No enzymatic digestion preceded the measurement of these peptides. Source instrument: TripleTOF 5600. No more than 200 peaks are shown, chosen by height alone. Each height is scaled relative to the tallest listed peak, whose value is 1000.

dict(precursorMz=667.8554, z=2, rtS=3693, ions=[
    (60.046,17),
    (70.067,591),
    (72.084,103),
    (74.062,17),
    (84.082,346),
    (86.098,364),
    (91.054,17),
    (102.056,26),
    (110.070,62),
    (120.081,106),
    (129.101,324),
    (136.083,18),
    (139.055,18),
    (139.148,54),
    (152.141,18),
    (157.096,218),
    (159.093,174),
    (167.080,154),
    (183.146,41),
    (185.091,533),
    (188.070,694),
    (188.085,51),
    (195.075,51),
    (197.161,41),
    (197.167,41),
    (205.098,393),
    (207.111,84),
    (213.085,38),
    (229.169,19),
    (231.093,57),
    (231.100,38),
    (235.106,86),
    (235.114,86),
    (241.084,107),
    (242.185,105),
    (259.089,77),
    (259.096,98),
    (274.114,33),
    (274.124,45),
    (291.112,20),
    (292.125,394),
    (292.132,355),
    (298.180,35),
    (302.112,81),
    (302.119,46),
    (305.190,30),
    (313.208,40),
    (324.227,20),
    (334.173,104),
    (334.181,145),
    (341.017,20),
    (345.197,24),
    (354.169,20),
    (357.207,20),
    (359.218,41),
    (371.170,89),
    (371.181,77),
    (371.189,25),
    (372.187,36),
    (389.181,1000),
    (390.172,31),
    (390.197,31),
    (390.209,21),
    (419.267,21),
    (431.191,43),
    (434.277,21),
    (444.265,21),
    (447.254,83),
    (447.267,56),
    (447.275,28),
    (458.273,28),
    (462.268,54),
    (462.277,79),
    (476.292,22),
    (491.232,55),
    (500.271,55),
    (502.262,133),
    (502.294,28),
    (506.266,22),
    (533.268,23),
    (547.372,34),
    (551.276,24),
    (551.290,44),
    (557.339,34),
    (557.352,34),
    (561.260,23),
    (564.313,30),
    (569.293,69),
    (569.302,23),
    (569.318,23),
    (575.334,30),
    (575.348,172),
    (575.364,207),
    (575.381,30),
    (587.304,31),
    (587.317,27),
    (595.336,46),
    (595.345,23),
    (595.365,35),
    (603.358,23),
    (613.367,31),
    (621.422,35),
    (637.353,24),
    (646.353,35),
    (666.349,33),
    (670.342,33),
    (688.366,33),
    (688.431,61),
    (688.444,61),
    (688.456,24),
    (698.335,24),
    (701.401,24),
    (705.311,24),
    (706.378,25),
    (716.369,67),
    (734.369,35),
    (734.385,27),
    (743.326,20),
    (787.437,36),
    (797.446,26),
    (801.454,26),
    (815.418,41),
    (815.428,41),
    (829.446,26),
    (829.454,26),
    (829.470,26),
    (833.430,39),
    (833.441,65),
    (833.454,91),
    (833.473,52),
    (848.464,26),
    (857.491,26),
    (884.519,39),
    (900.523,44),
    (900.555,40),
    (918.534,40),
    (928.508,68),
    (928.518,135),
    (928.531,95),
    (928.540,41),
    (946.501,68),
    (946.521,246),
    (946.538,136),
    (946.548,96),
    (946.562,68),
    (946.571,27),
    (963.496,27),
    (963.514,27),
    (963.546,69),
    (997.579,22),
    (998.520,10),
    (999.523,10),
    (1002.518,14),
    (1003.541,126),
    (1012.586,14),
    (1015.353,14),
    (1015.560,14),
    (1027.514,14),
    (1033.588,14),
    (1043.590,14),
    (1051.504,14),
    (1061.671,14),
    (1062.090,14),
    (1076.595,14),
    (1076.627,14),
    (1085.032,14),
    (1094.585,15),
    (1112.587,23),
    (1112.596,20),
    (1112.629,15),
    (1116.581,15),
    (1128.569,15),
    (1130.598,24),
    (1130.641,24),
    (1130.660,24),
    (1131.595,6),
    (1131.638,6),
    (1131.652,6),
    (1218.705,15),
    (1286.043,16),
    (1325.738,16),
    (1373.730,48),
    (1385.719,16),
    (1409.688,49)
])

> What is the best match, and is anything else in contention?
EELKSFVLPSW (0.99)

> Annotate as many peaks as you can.
70.067 [imm P], 84.082 [imm K-NH3], 86.098 [imm L/I], 102.056 [a1], 120.081 [imm F], 159.093 [imm W], 205.098 [y1], 231.100 [a2], 241.084 [b2-H2O], 259.089 [b2], 274.114 [y2-H2O], 292.132 [y2], 334.173 [int SFV], 354.169 [b3-H2O], 371.170 [y3-H2O], 389.181 [y3], 462.268 [int KSFV], 500.271 [b4], 502.262 [y4], 569.293 [b5-H2O], 587.304 [b5], 706.378 [a6], 716.369 [b6-H2O], 734.369 [b6], 815.428 [b7-H2O], 833.441 [b7], 918.534 [a8], 928.518 [b8-H2O], 946.501 [y8-NH3], 946.521 [b8], 963.546 [y8], 1043.590 [b9], 1076.627 [y9], 1112.596 [b10-H2O], 1130.598 [b10], 1131.595 [b10 isotope]

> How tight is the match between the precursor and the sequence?
The computed m/z is 667.8532; the error is therefore +3.3 ppm.

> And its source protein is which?
Deoxynucleotidyltransferase terminal-interacting protein 1 (DNTTIP1, Q9H147), residues 292 to 302.

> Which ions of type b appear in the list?
b2, b4, b5, b6, b7, b8, b9 and b10.

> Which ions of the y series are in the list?
y1, y2, y3, y4, y8 and y9.